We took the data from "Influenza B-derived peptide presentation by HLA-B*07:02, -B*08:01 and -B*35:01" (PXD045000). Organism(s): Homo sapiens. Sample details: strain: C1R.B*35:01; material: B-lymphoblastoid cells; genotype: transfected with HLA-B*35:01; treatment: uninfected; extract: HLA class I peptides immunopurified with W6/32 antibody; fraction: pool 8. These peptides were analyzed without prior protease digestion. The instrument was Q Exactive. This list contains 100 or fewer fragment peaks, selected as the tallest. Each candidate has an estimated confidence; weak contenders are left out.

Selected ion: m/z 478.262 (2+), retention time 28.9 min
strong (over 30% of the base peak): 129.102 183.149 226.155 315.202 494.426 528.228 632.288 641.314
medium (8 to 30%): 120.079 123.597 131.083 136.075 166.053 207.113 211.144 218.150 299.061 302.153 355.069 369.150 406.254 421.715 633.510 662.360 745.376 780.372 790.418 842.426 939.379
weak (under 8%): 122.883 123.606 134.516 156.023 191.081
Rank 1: IPISDDPKA
Confidence in the match: very high, 99%
Alternative assignments: none found
Mods: none; Bond coverage: 5 of 8; Protein's organism: Homo sapiens; Measured neutral mass: 954.509 Da; Order taken from the database: S4-D6, K8-A9
Peak labels: 218.150 (y2), 315.202 (y3), 632.288 (y6), 745.376 (y7), 842.426 (y8), 421.715 (y8^2), 211.144 (b2), 641.314 (b6), 528.228 (y5-17), 183.149 (a2), 226.155 (PK internal)